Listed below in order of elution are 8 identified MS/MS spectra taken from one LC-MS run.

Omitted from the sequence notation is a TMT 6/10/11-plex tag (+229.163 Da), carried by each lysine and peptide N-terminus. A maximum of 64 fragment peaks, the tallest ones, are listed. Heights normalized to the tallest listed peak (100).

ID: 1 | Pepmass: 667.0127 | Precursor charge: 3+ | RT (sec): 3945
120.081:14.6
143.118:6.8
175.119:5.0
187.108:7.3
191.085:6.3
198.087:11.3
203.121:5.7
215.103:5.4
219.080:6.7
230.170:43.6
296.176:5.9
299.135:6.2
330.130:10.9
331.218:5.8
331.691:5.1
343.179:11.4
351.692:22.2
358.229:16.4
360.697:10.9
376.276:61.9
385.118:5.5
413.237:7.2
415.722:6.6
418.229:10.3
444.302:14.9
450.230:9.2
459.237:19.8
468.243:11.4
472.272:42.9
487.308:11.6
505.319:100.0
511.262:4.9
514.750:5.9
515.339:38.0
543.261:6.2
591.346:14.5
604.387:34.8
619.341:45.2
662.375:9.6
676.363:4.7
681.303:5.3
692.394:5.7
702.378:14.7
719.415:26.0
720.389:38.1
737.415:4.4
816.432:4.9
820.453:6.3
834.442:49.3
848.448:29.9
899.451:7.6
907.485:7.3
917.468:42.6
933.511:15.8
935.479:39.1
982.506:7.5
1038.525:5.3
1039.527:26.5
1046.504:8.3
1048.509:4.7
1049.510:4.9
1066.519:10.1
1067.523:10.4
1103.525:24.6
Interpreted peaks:
* 376.276 = y1 +K
* 505.319 = y2 +E
* 604.387 = y3 +V
* 719.415 = y4 +D
* 834.442 = y5 +D
* 933.511 = y6 +V
* 358.229 = b1 +Q
* 472.272 = b2 +N
* 619.341 = b3 +F
* 720.389 = b4 +T
* 848.448 = b5 +Q
* 935.479 = b6 +S
* 1066.519 = b7 +M
* 487.308 = y2-H2O
* 816.432 = y5-H2O
* 702.378 = b4-H2O
* 917.468 = b6-H2O
* 1048.509 = b7-H2O
* 591.346 = a3
* 692.394 = a4
* 820.453 = a5
* 907.485 = a6
* 1038.525 = a7
* 187.108 = internal VD-CO
* 191.085 = internal SM-CO
* 215.103 = internal VD
* 219.080 = internal SM
* 330.130 = internal VDD
* 120.081 = imm F
* 230.170 = whole tag
* 1049.510 = b7-H2O isotope
* 1067.523 = b7 isotope
Proposed sequence: QNFTQSMVDDVEK
Certainty: 99%

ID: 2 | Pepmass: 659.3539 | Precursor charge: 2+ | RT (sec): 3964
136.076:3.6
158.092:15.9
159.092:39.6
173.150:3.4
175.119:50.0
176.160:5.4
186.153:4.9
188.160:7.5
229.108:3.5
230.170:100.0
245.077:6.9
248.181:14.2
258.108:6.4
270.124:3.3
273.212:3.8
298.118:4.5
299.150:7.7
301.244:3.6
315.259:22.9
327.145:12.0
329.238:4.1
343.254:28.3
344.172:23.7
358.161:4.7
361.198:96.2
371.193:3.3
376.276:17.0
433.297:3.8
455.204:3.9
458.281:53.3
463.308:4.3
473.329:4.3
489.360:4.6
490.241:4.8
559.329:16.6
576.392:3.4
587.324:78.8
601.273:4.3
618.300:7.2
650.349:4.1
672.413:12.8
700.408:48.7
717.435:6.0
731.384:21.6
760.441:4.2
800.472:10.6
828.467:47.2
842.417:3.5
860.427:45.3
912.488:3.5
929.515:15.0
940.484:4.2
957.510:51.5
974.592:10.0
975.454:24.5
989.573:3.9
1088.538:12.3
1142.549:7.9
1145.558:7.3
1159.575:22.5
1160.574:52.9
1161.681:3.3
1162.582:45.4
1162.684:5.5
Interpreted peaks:
* 175.119 = y1 +R
* 361.198 = y2 +W
* 490.241 = y3 +E
* 618.300 = y4 +Q
* 731.384 = y5 +I
* 860.427 = y6 +E
* 975.454 = y7 +D
* 343.254 = b1 +L
* 458.281 = b2 +D
* 587.324 = b3 +E
* 700.408 = b4 +I
* 828.467 = b5 +Q
* 957.510 = b6 +E
* 158.092 = y1-NH3
* 344.172 = y2-NH3
* 601.273 = y4-NH3
* 842.417 = y6-H2O
* 940.484 = b6-NH3
* 315.259 = a1
* 559.329 = a3
* 672.413 = a4
* 800.472 = a5
* 929.515 = a6
* 650.349 = prec-H2O 2+
* 245.077 = internal DE
* 258.108 = internal QE
* 358.161 = internal DEI
* 371.193 = internal EIQ
* 159.092 = imm W
* 230.170 = whole tag
Proposed sequence: LDEIQEWR
Certainty: 99%

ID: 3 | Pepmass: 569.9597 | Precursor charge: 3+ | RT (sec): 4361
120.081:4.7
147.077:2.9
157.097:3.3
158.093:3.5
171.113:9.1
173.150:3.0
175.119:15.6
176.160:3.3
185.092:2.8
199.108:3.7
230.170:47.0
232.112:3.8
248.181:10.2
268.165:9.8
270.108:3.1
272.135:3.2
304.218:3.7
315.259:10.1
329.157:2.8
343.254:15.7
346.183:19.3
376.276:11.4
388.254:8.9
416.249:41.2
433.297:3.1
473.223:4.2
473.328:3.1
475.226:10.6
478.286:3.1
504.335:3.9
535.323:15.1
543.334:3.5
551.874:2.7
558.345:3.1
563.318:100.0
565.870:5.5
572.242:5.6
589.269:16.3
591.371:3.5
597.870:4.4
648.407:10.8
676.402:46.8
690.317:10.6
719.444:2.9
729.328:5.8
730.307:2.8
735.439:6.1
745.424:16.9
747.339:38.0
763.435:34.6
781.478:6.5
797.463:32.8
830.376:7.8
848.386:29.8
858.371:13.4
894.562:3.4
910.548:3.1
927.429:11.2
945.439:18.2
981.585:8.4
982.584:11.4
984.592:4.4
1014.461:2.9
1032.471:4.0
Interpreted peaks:
* 175.119 = y1 +R
* 346.183 = y3 +GN
* 475.226 = y4 +E
* 589.269 = y5 +N
* 690.317 = y6 +T
* 747.339 = y7 +G
* 848.386 = y8 +T
* 945.439 = y9 +P
* 473.223 = y9 2+
* 1032.471 = y10 +S
* 416.249 = b1 +W
* 563.318 = b2 +F
* 676.402 = b3 +I
* 763.435 = b4 +S
* 158.093 = y1-NH3
* 272.135 = y2-NH3
* 329.157 = y3-NH3
* 572.242 = y5-NH3
* 729.328 = y7-H2O
* 730.307 = y7-NH3
* 830.376 = y8-H2O
* 927.429 = y9-H2O
* 1014.461 = y10-H2O
* 745.424 = b4-H2O
* 388.254 = a1
* 535.323 = a2
* 648.407 = a3
* 735.439 = a4
* 157.097 = internal SP-CO
* 171.113 = internal PT-CO
* 185.092 = internal SP
* 199.108 = internal PT
* 120.081 = imm F
* 230.170 = whole tag
Proposed sequence: WFISPTGTNEGNR
Certainty: 99%

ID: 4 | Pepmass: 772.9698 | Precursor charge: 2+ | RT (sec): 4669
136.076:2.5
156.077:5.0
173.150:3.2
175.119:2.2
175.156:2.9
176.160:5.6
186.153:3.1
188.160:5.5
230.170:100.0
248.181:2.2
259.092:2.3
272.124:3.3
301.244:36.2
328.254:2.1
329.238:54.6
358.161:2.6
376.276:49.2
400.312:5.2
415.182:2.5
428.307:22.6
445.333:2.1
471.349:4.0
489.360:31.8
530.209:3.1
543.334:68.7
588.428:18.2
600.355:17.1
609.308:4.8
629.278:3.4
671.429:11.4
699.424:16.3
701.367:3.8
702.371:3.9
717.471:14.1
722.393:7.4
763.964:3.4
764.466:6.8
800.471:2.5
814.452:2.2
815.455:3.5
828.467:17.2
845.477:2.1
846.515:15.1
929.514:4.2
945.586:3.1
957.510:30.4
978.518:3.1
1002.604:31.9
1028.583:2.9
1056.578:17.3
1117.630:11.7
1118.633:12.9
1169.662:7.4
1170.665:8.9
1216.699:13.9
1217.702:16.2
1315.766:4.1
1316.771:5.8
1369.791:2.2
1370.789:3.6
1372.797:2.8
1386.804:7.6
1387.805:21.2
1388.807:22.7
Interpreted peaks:
* 376.276 = y1 +K
* 489.360 = y2 +L
* 588.428 = y3 +V
* 717.471 = y4 +E
* 846.515 = y5 +E
* 945.586 = y6 +V
* 1002.604 = y7 +G
* 1117.630 = y8 +D
* 1216.699 = y9 +V
* 329.238 = b1 +V
* 428.307 = b2 +V
* 543.334 = b3 +D
* 600.355 = b4 +G
* 699.424 = b5 +V
* 828.467 = b6 +E
* 957.510 = b7 +E
* 1056.578 = b8 +V
* 1169.662 = b9 +L
* 471.349 = y2-H2O
* 301.244 = a1
* 400.312 = a2
* 671.429 = a5
* 800.471 = a6
* 929.514 = a7
* 1028.583 = a8
* 763.964 = prec-H2O 2+
* 259.092 = internal EE
* 272.124 = internal VDG
* 358.161 = internal VEE
* 415.182 = internal GVEE
* 230.170 = whole tag
* 1118.633 = y8 isotope
* 1170.665 = b9 isotope
* 1217.702 = y9 isotope
Proposed sequence: VVDGVEEVLK
Certainty: 99%

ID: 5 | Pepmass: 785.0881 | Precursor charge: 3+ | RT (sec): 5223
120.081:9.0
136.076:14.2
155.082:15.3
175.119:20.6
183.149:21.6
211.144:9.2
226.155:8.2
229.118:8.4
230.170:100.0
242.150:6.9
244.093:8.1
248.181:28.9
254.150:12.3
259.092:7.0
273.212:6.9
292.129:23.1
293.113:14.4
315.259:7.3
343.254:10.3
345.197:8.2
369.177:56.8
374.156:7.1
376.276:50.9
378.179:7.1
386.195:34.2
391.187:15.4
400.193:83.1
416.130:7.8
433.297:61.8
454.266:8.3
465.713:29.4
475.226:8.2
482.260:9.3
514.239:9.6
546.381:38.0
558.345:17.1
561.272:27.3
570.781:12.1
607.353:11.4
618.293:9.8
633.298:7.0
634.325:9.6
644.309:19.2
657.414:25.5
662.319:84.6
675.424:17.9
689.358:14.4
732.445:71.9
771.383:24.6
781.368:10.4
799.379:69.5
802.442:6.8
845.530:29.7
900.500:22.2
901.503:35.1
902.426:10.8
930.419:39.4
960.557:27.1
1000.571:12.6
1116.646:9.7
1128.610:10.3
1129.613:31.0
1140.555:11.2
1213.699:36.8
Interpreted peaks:
* 376.276 = y1 +K
* 433.297 = y2 +G
* 546.381 = y3 +I
* 675.424 = y4 +E
* 732.445 = y5 +G
* 845.530 = y6 +I
* 960.557 = y7 +D
* 1116.646 = y9 +GV
* 1213.699 = y10 +P
* 607.353 = y10 2+
* 345.197 = b1 +D
* 561.272 = b3 +SE
* 662.319 = b4 +T
* 799.379 = b5 +H
* 400.193 = b5 2+
* 930.419 = b6 +M
* 465.713 = b6 2+
* 514.239 = b7 2+ +P
* 1140.555 = b8 +L
* 570.781 = b8 2+
* 657.414 = y4-H2O
* 644.309 = b4-H2O
* 781.368 = b5-H2O
* 391.187 = b5-H2O 2+
* 634.325 = a4
* 771.383 = a5
* 902.426 = a6
* 155.082 = internal PG
* 183.149 = internal PL-CO
* 211.144 = internal PL
* 229.118 = internal DI
* 254.150 = internal PGV
* 369.177 = internal PGVD
* 482.260 = internal PGVDI
* 230.170 = whole tag
Proposed sequence: DSETHMPLPGVDIGEIGK
Certainty: 99%

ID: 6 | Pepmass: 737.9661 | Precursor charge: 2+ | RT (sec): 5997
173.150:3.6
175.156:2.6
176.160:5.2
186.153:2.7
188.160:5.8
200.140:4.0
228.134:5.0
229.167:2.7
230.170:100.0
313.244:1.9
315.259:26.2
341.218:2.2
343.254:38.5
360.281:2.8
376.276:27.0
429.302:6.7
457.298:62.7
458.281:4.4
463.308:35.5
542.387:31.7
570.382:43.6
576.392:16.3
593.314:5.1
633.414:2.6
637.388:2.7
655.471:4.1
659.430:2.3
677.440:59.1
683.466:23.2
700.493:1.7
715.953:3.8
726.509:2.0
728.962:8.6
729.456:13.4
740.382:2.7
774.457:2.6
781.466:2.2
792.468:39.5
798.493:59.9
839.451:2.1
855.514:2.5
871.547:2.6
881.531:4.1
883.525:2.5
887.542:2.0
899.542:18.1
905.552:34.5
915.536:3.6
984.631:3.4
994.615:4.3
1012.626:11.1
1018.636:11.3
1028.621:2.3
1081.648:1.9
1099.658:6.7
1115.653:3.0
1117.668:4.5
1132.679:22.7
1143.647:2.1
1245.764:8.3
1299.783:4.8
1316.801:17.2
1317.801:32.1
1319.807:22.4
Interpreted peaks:
* 376.276 = y1 +K
* 463.308 = y2 +S
* 576.392 = y3 +L
* 677.440 = y4 +T
* 792.468 = y5 +D
* 905.552 = y6 +I
* 1018.636 = y7 +I
* 1132.679 = y8 +N
* 343.254 = b1 +L
* 457.298 = b2 +N
* 570.382 = b3 +I
* 683.466 = b4 +I
* 798.493 = b5 +D
* 899.542 = b6 +T
* 1012.626 = b7 +L
* 1099.658 = b8 +S
* 659.430 = y4-H2O
* 774.457 = y5-H2O
* 887.542 = y6-H2O
* 1115.653 = y8-NH3
* 781.466 = b5-NH3
* 881.531 = b6-H2O
* 994.615 = b7-H2O
* 1081.648 = b8-H2O
* 315.259 = a1
* 429.302 = a2
* 542.387 = a3
* 655.471 = a4
* 871.547 = a6
* 984.631 = a7
* 728.962 = prec-H2O 2+
* 729.456 = prec-NH3 2+
* 200.140 = internal NI-CO
* 228.134 = internal NI
* 341.218 = internal NII
* 230.170 = whole tag
Proposed sequence: LNIIDTLSK
Certainty: 99%
Probable second peptide in the scan: TFDFVFNK [z=2] - b3 593.314, y3 637.388, b4 740.382, b5 839.451, y5 883.525

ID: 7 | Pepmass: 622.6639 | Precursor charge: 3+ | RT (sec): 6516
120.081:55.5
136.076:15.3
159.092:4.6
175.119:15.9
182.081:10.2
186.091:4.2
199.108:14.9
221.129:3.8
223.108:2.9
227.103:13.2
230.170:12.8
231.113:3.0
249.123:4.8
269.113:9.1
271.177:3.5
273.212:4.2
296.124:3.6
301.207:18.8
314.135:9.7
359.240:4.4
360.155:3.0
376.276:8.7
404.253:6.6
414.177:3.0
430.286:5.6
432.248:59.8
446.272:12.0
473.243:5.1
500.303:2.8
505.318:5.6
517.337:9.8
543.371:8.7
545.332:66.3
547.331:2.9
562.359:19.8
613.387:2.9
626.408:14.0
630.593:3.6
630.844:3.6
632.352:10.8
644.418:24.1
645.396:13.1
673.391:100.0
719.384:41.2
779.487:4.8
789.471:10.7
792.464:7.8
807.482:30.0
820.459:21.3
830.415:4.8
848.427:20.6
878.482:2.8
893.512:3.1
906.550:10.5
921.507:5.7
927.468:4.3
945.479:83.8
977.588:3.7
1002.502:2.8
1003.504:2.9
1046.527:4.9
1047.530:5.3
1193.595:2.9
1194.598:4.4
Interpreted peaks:
* 175.119 = y1 +R
* 359.240 = y3 +AI
* 446.272 = y4 +S
* 632.352 = y5 +W
* 719.384 = y6 +S
* 848.427 = y7 +E
* 945.479 = y8 +P
* 473.243 = y8 2+
* 1046.527 = y9 +T
* 1193.595 = y10 +F
* 301.207 = b1 +A
* 432.248 = b2 +M
* 545.332 = b3 +L
* 673.391 = b4 +Q
* 820.459 = b5 +F
* 921.507 = b6 +T
* 271.177 = y2-NH3
* 830.415 = y7-H2O
* 927.468 = y8-H2O
* 273.212 = a1
* 404.253 = a2
* 517.337 = a3
* 645.396 = a4
* 792.464 = a5
* 893.512 = a6
* 199.108 = internal TP
* 221.129 = internal FT-CO
* 227.103 = internal PE
* 231.113 = internal FT-H2O
* 249.123 = internal FT
* 296.124 = internal PES-H2O
* 314.135 = internal PES
* 120.081 = imm F
* 159.092 = imm W
* 230.170 = whole tag
* 1047.530 = y9 isotope
Proposed sequence: AMLQFTPESWSAIR
Certainty: 99%

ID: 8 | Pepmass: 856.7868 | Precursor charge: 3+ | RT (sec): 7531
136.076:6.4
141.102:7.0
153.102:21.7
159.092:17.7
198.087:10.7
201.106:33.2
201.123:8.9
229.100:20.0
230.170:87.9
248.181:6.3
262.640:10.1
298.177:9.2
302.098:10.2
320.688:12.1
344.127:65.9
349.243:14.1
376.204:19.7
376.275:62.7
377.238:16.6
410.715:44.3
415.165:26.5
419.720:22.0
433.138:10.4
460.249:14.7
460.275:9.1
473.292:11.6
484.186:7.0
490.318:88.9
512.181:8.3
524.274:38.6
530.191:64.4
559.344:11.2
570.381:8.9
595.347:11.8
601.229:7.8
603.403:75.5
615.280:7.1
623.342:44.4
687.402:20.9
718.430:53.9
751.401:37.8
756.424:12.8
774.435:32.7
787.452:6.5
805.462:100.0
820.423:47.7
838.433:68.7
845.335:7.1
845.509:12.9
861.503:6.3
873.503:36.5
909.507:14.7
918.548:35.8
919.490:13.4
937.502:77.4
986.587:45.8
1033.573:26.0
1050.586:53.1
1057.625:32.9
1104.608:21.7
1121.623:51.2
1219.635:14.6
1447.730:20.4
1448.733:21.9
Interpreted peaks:
* 376.275 = y1 +K
* 490.318 = y2 +N
* 603.403 = y3 +L
* 718.430 = y4 +D
* 805.462 = y5 +S
* 918.548 = y6 +L
* 1033.573 = y7 +D
* 1104.608 = y8 +A
* 1219.635 = y9 +D
* 1447.730 = y11 +PM
* 377.238 = b1 +F
* 524.274 = b2 +M[Oxidation]
* 623.342 = b3 +V
* 751.401 = b4 +Q
* 838.433 = b5 +S
* 937.502 = b6 +V
* 1050.586 = b7 +L
* 1121.623 = b8 +A
* 473.292 = y2-NH3
* 787.452 = y5-H2O
* 460.275 = b2-CH4SO
* 559.344 = b3-CH4SO
* 687.402 = b4-CH4SO
* 774.435 = b5-CH4SO
* 820.423 = b5-H2O
* 873.503 = b6-CH4SO
* 919.490 = b6-H2O
* 986.587 = b7-CH4SO
* 1057.625 = b8-CH4SO
* 349.243 = a1
* 595.347 = a3
* 909.507 = a6
* 201.106 = internal PM-CO
* 201.123 = internal LS
* 229.100 = internal PM
* 302.098 = internal DAD
* 344.127 = internal PMD
* 415.165 = internal APMD
* 433.138 = internal MDAD
* 530.191 = internal PMDAD
* 230.170 = whole tag
* 1448.733 = y11 isotope
Proposed sequence: FM[Oxidation]VQSVLAPMDADLSDLNK
Certainty: 99%

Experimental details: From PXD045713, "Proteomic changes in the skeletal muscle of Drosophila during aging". The sample originates from Drosophila melanogaster. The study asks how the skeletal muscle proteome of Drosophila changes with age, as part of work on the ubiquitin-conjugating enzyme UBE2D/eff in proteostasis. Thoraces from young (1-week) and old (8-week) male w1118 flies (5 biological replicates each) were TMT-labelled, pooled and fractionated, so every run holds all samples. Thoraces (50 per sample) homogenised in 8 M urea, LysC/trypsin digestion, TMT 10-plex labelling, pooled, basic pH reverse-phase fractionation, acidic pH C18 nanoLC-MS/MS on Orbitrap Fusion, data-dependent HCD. Sample details: run type: fraction series; strain: w1118; material: thorax (skeletal muscle), male; mixed conditions: age 1 week and 8 weeks; fraction: 11. The sample was digested using trypsin. Note that the data were acquired on Orbitrap Fusion with HCD fragmentation.